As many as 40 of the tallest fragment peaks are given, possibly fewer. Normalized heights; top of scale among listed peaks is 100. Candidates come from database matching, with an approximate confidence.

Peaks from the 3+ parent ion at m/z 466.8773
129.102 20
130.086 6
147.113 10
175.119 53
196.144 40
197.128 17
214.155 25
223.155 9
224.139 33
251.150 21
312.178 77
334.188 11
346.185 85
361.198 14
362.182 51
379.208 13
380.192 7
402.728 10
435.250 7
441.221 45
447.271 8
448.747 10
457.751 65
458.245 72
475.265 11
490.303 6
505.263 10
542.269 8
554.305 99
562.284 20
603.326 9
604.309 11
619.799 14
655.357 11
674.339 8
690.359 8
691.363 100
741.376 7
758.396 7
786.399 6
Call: C[+57.0215]DNSSQYVNRR
Estimated probability: 0.90
Mods: carbamidomethylation on C1
Chemical formula: C54H87N21O21S
Calculated monoisotopic mass: 1397.6106 Da
Intensity explained: 10%
Backbone bonds with an ion: 4 of 10
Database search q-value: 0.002
Residues the ladder does not order: S4-R10
Marked peaks:
ion	m/z
y1	175.119
y8^2	505.263
y9^2	562.284
y10^2	619.799
y5-NH3	690.359

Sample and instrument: Digestion of the proteins employed trypsin. Instrument of acquisition: Orbitrap Fusion.